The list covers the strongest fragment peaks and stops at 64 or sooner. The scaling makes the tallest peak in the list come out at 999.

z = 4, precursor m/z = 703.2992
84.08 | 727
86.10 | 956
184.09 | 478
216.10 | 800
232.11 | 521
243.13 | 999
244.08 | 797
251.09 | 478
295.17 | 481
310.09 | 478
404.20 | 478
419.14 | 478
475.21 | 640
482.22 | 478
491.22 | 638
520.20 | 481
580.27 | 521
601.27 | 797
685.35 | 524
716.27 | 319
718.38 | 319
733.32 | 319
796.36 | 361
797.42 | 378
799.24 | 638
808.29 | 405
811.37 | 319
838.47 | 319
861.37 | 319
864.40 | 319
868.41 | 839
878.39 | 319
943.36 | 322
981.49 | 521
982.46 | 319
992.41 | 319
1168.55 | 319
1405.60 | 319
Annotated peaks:
y3	404.20
y4	491.22
y7	878.39
y8	992.41
b2	243.13
y5-H2O	601.27
y7-NH3	861.37
imm K-NH3	84.08
imm L/I	86.10
Peptide call: LEALMDEGGLQDC[+57.0215]GNSQNC[+57.0215]VQSC[+57.0215]PK
Conf.: tentative
Precursor neutral mass: 2809.168 Da

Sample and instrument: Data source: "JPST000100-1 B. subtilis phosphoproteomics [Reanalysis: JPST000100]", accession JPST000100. The origin of the sample is Bacillus subtilis. Recorded for this sample: extract: phosphopeptide enrichment. Digestion protease: trypsin. The instrument used was TripleTOF 5600.